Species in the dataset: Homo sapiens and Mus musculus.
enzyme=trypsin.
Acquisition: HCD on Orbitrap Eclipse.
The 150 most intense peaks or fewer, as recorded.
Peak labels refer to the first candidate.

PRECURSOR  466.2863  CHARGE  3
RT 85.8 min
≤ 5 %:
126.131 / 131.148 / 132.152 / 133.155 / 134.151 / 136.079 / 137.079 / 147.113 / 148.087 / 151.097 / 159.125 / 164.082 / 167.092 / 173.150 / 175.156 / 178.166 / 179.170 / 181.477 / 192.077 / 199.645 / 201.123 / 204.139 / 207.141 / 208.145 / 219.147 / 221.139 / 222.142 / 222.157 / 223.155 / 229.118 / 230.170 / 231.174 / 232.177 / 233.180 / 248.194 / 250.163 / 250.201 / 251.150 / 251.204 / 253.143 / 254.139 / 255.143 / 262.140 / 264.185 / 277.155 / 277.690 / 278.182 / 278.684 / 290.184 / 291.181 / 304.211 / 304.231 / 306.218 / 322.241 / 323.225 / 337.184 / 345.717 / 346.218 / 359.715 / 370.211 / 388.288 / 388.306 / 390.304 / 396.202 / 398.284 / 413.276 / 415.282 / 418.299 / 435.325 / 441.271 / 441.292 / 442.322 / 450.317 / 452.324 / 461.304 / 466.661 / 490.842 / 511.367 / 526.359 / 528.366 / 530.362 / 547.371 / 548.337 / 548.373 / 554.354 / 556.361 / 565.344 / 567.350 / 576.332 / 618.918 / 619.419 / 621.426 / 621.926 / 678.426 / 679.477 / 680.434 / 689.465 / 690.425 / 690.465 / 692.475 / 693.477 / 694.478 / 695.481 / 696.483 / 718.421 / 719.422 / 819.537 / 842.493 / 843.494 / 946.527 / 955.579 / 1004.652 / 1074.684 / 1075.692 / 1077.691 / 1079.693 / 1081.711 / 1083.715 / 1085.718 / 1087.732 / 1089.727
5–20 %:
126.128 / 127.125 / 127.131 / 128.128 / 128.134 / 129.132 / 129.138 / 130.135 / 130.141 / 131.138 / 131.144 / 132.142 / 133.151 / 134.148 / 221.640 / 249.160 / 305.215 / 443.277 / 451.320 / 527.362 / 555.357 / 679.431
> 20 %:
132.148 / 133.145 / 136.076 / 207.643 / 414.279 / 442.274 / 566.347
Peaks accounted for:
ion	m/z
y1 +K[+304.2071]	451.320
y2 +D	566.347
y3 +L	679.431
y4 +Y	842.493
y5 +I	955.579
b5	555.357
b6 +Y	718.421
b8 +LD	946.527
y2-H2O	548.337
LD-CO internal	201.123
LD internal	229.118
IY-CO internal	249.160
IY internal	277.155
immonium Y	136.076
tag ion	305.215
reporter ion	126.128
reporter ion	126.131
reporter ion	127.125
reporter ion	127.131
reporter ion	128.128
reporter ion	128.134
reporter ion	129.132
reporter ion	129.138
reporter ion	130.135
reporter ion	130.141
reporter ion	131.138
reporter ion	131.144
reporter ion	131.148
reporter ion	132.142
reporter ion	132.148
reporter ion	132.152
reporter ion	133.145
reporter ion	133.151
reporter ion	133.155
reporter ion	134.148
reporter ion	134.151
immonium Y iso1	137.079
IY-CO internal iso1	250.163
tag ion iso1	306.218
y1 iso1	452.324
b5 iso1	556.361
y2 iso1	567.350
y3 iso1	680.434
b6 iso1	719.422
y4 iso1	843.494
Best match: NTLIIYLDK[+304.2071] - probable
Calculated monoisotopic mass: 1395.8298 Da | Explained intensity: 59% | Backbone bonds with an ion: 5 of 8